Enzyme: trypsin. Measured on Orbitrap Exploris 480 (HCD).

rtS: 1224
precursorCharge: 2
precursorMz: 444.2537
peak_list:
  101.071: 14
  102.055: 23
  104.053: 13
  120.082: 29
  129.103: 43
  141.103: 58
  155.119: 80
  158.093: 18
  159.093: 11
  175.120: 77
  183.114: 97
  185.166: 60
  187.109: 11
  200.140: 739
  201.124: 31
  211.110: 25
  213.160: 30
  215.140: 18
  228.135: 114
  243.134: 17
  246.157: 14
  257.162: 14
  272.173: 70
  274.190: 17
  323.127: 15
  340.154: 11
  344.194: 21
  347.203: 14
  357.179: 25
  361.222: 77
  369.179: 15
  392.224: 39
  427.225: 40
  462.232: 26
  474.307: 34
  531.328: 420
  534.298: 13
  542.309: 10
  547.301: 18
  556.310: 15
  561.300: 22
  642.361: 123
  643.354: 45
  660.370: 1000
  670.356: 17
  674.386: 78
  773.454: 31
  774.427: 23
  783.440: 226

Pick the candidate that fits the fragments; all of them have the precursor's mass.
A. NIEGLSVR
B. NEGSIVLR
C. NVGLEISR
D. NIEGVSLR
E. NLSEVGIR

Answer: A (NIEGLSVR).

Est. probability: 99%
Interpreted peaks: y6 660.370, a2 200.140, y5 531.328, y6-H2O 642.361, b2 228.135, LS-H2O internal 183.114, y1 175.120, y3 361.222, y4 474.307, LS internal 201.124, y7 773.454, b3 357.179, b2-NH3 211.110, immonium E 102.055, y3-NH3 344.194, IE-CO internal 215.140, y1-NH3 158.093, IE internal 243.134, y2 274.190, y2-NH3 257.162, SV internal 187.109, b3-NH3 340.154